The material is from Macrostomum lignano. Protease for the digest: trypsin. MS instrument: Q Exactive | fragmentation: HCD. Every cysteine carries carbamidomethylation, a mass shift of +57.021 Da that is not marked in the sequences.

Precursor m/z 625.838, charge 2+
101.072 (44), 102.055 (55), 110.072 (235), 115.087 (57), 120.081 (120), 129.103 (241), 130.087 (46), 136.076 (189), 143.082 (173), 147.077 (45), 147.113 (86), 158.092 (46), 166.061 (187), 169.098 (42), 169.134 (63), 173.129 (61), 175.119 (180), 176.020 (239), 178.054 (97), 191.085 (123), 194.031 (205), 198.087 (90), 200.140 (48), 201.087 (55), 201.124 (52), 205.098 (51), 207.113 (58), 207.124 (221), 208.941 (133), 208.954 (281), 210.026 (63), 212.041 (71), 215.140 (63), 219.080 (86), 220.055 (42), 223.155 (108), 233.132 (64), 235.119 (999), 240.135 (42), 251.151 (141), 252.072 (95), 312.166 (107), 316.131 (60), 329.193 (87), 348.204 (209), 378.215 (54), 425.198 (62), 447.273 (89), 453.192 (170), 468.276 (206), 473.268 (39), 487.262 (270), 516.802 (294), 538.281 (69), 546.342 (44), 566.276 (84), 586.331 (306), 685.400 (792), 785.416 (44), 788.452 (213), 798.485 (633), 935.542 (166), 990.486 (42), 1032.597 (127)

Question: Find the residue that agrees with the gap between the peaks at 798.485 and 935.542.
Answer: Gap of 137.057 observed, consistent with residue mass 137.059 for histidine (H).

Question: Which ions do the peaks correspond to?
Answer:
ion	m/z
y1 +R	175.12
y3 +PG	329.19
y5 +GT	487.26
y6 +V	586.33
y7 +V	685.40
y8 +I	798.49
y9 +H	935.54
y9(2+)	468.28
y10 +P	1032.60
y10(2+)	516.80
b2 +SM	219.08
b3 +P	316.13
b4 +H	453.19
b5 +I	566.28
y1-NH3	158.09
y3-NH3	312.17
a2	191.09
a4	425.20
a5	538.28
int(PH-CO)	207.12
int(HI-CO)	223.16
int(PH)	235.12
int(HI)	251.15
int(PHI)	348.20
int(PHIV)	447.27
int(PHIVV)	546.34
imm H	110.07

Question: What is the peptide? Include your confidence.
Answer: SMPHIVVGTPGR
Assignment confidence: 99%
Could also be: none in contention